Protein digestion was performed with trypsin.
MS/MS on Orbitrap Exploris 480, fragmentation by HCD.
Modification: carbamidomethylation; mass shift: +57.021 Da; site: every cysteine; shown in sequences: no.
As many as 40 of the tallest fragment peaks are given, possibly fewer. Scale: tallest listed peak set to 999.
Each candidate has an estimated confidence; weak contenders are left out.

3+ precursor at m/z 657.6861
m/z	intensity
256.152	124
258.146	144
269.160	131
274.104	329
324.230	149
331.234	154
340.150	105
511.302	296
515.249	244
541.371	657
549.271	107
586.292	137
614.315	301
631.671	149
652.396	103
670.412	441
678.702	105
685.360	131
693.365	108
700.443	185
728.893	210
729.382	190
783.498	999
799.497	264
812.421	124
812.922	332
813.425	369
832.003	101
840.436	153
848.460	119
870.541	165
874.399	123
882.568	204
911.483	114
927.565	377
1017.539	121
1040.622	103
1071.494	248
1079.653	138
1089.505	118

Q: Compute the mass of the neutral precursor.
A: From (m/z − 1.00728) × 3 we get 1970.036 Da.

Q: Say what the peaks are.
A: 258.146 b3, 324.230 internal PII, 331.234 y3, 515.249 b5, 541.371 y5, 614.315 b6, 652.396 y6-H2O, 670.412 y6, 783.498 y7, 848.460 y16-H2O++, 874.399 b8, 882.568 y8, 1079.653 y11-H2O

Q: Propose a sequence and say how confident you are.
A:
1) SGIQEVMEGGTVLEPIIAK | confident, 99%

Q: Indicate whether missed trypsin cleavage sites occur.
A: None present.

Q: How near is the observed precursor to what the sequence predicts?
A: The error is -1.5 ppm, given a calculated m/z of 657.6871.

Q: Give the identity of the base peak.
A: The ion observed at m/z 783.498 is y7. It represents the last 7 residues (LEPIIAK), charge 1+.

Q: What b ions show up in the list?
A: b3, b5, b6 and b8.